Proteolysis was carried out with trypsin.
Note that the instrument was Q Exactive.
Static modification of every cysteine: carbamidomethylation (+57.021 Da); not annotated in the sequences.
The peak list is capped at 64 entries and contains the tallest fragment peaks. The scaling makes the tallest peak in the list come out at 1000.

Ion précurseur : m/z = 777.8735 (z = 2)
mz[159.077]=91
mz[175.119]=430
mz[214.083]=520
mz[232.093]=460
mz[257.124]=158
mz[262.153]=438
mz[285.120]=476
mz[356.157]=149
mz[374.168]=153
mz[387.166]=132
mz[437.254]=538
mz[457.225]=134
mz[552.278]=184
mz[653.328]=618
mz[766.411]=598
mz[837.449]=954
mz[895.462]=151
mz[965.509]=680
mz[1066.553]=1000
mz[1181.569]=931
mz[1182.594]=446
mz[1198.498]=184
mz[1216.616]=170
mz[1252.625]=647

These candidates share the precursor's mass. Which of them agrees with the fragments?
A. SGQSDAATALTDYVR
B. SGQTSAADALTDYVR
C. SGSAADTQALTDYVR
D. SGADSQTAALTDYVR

Answer: C

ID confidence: 99%
Peak labels:
159.077  SA internal
175.119  y1
214.083  b3-H2O
232.093  b3
285.120  b4-H2O
356.157  b5-H2O
374.168  b5
437.254  y3
552.278  y4
653.328  y5
766.411  y6
837.449  y7
965.509  y8
1066.553  y9
1181.569  y10
1252.625  y11